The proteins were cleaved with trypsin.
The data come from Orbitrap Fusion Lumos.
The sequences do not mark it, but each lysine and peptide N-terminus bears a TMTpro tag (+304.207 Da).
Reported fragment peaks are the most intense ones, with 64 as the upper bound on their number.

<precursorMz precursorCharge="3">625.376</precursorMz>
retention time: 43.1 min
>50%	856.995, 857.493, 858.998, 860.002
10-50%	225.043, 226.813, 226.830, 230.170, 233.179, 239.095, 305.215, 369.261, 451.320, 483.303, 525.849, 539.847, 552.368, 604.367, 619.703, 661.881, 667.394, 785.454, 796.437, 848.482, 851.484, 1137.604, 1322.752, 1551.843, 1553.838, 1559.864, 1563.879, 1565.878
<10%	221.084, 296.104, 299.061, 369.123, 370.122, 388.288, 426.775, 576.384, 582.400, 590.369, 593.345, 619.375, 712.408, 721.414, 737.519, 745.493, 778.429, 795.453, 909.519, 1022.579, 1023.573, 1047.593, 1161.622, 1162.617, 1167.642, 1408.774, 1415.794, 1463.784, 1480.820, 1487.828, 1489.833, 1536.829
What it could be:
* KNNLQ[+0.9840]DTK: high, 99%
Formula: C63[13C]21H143N15[15N]6O25
Explained intensity: 26%
Bonds covered: 7 of 7
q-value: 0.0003
Protein match: DM2 domain-containing protein (Bd1337, Q6MNC2)
Location: 98-105
Stretches of unproven order: none
Peak assignments: 552.368 is y2, 661.881 is b6^2, 667.394 is y3, 796.437 is y4, 619.703 is p-17^3, 604.367 is b5^2, 483.303 is b3^2, 451.320 is y1, 539.847 is b4^2, 305.215 is whole tag, 1137.604 is y7, 1322.752 is b6, 369.261 is b1^2, 1023.573 is y6, 619.375 is p-18^3, 909.519 is y5, 712.408 is b7^2, 737.519 is b1, 778.429 is y4-18